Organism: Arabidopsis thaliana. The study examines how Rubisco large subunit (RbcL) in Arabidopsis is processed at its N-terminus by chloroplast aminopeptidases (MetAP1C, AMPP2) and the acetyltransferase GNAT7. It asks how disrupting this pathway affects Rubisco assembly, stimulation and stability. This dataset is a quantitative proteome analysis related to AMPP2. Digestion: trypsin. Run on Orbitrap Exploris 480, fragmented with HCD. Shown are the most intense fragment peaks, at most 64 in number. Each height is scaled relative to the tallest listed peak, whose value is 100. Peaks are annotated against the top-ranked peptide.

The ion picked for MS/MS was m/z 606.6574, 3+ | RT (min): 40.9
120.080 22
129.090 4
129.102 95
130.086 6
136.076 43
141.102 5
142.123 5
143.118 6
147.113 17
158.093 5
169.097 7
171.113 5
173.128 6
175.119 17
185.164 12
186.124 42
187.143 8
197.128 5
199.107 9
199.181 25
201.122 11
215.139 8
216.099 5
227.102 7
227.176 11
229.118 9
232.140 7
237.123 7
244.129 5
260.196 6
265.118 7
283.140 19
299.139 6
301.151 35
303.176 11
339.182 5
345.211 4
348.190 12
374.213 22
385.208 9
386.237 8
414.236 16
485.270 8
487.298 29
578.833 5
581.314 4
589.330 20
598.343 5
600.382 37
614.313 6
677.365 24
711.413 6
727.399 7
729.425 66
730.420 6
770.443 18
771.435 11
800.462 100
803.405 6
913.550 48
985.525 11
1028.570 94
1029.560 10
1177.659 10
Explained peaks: 136.08 [immonium Y], 677.37 [y5], 175.12 [y1], 185.16 [a2], 803.41 [y13(2+)], 339.18 [y5(2+)], 158.09 [y1-17]
Best hit: VLTRPM(+15.99)ADQLPEIYR (0.60)
Measured neutral mass: 1816.950 Da